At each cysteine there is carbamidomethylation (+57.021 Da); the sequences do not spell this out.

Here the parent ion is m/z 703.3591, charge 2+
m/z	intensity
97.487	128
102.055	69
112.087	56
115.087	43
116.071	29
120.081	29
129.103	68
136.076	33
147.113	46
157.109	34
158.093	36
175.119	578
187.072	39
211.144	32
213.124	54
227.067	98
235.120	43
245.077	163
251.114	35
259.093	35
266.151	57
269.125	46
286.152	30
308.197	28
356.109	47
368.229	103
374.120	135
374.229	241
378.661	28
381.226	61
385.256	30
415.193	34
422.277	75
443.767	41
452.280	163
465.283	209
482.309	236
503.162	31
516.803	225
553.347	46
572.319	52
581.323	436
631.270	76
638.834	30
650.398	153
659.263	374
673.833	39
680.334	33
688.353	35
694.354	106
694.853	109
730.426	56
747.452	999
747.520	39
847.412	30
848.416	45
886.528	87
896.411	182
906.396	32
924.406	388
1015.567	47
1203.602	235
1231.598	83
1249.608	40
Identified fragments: [(175.119, "y1 +R"), (385.256, "y3 +PI"), (482.309, "y4 +P"), (553.347, "y5 +A"), (650.398, "y6 +P"), (747.452, "y7 +P"), (374.229, "y7 2+"), (452.280, "y8 2+ +R"), (516.803, "y9 2+ +E"), (581.323, "y10 2+ +E"), (638.834, "y11 2+ +D"), (245.077, "b2 +(ac)-SD"), (374.120, "b3 +E"), (503.162, "b4 +E"), (659.263, "b5 +R"), (378.661, "b6 2+ +P"), (924.406, "b8 +PA"), (1231.598, "b11 +PPI"), (157.109, "y1-H2O"), (158.093, "y1-NH3"), (368.229, "y3-NH3"), (465.283, "y4-NH3"), (730.426, "y7-NH3"), (886.528, "y8-NH3"), (443.767, "y8-NH3 2+"), (1015.567, "y9-NH3"), (572.319, "y10-H2O 2+"), (227.067, "b2-H2O"), (356.109, "b3-H2O"), (906.396, "b8-H2O"), (102.055, "a1"), (631.270, "a5"), (896.411, "a8"), (1203.602, "a11"), (694.354, "parent-H2O 2+"), (211.144, "int. PI"), (259.093, "int. EE"), (266.151, "int. PPA"), (286.152, "int. ER"), (308.197, "int. PPI"), (415.193, "int. EER"), (112.087, "immonium R-NH3"), (694.853, "parent-H2O 2+ 13C")]
Candidate sequences:
1) (ac)-SDEERPPAPPIR, near certain
Modified residues: acetylation on the N-terminus
Molecular formula: C60H96N18O21
Share of listed intensity explained: 86%
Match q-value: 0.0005
Precursor neutral mass: 1404.704 Da

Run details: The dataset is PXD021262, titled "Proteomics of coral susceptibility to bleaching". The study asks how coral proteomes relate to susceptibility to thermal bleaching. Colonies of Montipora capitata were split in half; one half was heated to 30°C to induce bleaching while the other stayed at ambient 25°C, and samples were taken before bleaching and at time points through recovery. The sample: organism: Montipora capitata; material: coral tissue and skeletal matrix. For digestion, trypsin was used. Instrument: Q Exactive, HCD.